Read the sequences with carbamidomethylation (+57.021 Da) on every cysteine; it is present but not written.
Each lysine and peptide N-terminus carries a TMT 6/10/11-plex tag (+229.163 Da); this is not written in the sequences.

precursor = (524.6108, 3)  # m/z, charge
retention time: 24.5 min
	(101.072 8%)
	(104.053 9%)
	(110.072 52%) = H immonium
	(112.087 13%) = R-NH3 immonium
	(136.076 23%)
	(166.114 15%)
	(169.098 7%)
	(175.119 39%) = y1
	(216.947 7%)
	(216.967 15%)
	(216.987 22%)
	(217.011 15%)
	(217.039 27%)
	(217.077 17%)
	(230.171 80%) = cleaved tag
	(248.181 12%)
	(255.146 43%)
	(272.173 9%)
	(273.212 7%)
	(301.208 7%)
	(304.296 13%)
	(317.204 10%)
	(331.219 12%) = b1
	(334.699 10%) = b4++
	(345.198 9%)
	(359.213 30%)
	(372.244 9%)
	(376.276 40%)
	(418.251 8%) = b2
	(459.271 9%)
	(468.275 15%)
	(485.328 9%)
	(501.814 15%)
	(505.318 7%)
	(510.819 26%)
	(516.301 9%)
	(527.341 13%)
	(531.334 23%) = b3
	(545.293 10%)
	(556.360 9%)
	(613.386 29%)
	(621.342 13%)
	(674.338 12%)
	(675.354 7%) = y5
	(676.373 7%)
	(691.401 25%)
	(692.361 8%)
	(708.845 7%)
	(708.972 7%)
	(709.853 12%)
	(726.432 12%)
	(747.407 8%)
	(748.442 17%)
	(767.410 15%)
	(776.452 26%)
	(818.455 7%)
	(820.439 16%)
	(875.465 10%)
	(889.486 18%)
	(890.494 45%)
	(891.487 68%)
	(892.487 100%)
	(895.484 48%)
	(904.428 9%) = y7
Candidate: TSLHNDNSWIR (prob. 90%)
Share of listed intensity explained: 20%
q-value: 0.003
Precursor neutral mass: 1570.811 Da

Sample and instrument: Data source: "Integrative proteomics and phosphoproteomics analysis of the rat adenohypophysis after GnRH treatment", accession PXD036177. The sample analysed here came from Rattus norvegicus. The sample: material: adenohypophysis; multiplexed conditions: negative control and GnRH (gonadorelin) treated. The enzyme used for digestion was trypsin. Tandem mass spectra were obtained on Q Exactive HF by means of HCD fragmentation.